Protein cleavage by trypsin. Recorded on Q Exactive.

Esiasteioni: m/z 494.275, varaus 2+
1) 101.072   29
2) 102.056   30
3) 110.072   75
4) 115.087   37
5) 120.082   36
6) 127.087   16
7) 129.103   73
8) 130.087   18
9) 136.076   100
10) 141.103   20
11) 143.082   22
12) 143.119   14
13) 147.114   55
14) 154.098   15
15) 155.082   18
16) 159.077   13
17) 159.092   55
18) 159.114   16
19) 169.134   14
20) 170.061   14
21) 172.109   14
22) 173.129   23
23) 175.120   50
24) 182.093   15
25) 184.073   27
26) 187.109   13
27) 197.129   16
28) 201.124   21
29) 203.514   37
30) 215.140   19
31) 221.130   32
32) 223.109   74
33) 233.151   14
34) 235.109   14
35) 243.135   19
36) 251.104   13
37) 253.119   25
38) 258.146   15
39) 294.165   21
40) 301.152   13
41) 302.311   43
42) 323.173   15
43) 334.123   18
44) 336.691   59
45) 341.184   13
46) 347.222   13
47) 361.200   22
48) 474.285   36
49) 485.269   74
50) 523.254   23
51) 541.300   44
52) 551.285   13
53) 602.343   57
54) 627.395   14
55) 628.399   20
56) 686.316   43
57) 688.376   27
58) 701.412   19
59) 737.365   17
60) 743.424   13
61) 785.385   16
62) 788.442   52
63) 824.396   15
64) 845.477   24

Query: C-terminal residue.
R, that is, arginine.

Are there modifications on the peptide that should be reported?
No, none.

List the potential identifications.
* QASVQLWR	confident, 99%

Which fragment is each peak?
| m/z | ion |
|---|---|
| 101.072 | a1 |
| 159.092 | imm W |
| 172.109 | a2 |
| 175.120 | y1 |
| 182.093 | b2-H2O |
| 258.146 | ASV internal |
| 361.200 | y2 |
| 474.285 | y3 |
| 485.269 | precursor-H2O++ |
| 602.343 | y4 |
| 701.412 | y5 |
| 788.442 | y6 |

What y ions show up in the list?
y1, y2, y3, y4, y5 and y6.

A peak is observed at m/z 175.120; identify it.
Peak at m/z 175.120, assigned y1: the last residue (R), charge 1+.

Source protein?
Trafficking protein particle complex subunit 12 (TRAPPC12, A6QLC8), residues 588 to 595.